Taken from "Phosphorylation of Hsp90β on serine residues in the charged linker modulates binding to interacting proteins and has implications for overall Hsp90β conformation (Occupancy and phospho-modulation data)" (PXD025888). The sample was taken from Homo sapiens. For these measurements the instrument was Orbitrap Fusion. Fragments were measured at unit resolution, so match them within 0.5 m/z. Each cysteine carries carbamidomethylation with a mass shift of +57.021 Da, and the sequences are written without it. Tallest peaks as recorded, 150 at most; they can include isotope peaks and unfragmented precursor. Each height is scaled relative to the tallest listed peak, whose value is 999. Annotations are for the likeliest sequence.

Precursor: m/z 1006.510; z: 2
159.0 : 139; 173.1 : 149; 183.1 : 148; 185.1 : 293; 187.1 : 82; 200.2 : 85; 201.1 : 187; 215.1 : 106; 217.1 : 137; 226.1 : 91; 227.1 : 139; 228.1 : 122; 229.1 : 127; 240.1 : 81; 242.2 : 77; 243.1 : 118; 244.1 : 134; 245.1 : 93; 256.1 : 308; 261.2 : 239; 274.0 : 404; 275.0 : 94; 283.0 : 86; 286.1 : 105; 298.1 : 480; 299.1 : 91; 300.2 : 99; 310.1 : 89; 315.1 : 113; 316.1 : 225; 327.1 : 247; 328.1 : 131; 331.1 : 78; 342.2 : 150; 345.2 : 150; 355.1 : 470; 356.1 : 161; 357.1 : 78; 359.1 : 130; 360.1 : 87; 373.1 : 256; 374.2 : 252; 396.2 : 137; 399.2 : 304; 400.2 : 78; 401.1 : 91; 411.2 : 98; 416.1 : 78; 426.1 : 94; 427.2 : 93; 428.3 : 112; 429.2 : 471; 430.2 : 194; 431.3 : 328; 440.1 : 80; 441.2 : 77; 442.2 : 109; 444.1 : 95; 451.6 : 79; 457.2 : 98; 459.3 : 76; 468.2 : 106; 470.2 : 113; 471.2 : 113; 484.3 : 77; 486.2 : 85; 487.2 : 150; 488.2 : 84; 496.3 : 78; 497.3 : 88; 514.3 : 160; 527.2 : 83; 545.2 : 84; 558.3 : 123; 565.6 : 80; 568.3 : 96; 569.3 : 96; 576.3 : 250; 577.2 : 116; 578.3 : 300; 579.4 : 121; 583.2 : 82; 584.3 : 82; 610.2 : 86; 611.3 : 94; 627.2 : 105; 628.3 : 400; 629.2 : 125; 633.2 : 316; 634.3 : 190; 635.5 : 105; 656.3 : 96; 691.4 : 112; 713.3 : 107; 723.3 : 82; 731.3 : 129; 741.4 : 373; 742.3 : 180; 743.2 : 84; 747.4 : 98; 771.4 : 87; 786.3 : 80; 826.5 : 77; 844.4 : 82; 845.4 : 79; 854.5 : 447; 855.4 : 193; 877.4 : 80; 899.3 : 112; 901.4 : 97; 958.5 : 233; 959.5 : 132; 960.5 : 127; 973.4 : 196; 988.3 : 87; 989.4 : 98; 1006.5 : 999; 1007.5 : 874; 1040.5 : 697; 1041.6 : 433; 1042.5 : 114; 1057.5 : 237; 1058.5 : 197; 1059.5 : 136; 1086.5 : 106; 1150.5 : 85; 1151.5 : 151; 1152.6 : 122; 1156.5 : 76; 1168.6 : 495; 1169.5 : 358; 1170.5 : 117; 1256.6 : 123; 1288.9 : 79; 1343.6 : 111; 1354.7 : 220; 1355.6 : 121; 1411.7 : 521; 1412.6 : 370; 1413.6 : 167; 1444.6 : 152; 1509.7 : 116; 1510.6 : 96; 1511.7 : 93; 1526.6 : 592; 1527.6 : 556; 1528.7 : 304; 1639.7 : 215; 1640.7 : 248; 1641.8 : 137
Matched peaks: imm. W at 159.0, b2 at 173.1, y1 at 185.1, b3-H2O at 256.1, b3 at 274.0, y2 at 298.1, a4 at 345.2, b4-H2O at 355.1, b4-H2O M+1 at 356.1, b4 at 373.1, y3 at 399.2, y3 M+1 at 400.2, b5-H2O at 468.2, b5 at 486.2, y4 at 514.3, b6-H2O at 583.2, y5-H2O at 610.2, y5-NH3 at 611.3, y5 at 628.3, y5 M+1 at 629.2, y6 at 741.4, y6 M+1 at 742.3, b8 at 844.4, y7 at 854.5, y7 M+1 at 855.4, y8 at 1040.5, y8 M+1 at 1041.6, y9-NH3 at 1151.5, y9-NH3 M+1 at 1152.6, y9 at 1168.6, y9 M+1 at 1169.5, y10 at 1354.7, y10 M+1 at 1355.6, y11 at 1411.7, y11 M+1 at 1412.6, y12-NH3 at 1509.7, y12-NH3 M+1 at 1510.6, y12 at 1526.6, y12 M+1 at 1527.6, y13 at 1639.7, y13 M+1 at 1640.7
Potential peptides:
1. GDTVIDGWQWLINDTLR[+10.0083] [very strong]
Formula: C84[13C]6H136N20[15N]4O28
Explained intensity: 41%
Order taken from the database: G1-D2